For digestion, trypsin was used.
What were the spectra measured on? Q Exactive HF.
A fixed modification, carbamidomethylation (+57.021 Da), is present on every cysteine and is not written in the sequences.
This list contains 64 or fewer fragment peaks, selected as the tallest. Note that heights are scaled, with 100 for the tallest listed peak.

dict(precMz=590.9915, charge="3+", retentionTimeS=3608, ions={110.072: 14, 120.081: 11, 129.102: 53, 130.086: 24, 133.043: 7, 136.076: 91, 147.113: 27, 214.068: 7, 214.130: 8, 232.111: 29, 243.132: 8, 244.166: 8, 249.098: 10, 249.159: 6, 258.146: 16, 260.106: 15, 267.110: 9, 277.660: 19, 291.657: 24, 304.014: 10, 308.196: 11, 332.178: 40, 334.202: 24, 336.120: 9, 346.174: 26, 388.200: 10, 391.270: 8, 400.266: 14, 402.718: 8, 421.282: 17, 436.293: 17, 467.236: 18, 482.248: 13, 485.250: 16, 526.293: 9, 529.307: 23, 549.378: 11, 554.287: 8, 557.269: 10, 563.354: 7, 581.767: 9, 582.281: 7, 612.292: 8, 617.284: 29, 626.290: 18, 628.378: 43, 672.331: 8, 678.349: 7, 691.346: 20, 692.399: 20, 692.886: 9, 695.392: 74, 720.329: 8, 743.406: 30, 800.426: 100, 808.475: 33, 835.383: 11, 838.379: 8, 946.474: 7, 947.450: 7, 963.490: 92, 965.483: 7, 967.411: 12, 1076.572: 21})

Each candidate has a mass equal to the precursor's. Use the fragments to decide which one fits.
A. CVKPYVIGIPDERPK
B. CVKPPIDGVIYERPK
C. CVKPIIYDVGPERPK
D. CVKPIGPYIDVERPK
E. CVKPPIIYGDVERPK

E, CVKPPIIYGDVERPK.

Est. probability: 0.99
Peak labels:
ion	m/z
y1-H2O	129.102
y1-NH3	130.086
a1	133.043
imm(Y)	136.076
y1	147.113
a2	232.111
b4++	243.132
y2	244.166
b2	260.106
b5++	291.657
internal PPI	308.196
internal YGD	336.120
b3	388.200
y3	400.266
internal PPII	421.282
internal KPPI	436.293
y8++	482.248
b4	485.250
y4	529.307
y5	628.378
b6	695.392
y6	743.406
y7	800.426
b7	808.475
y8	963.490
y9	1076.572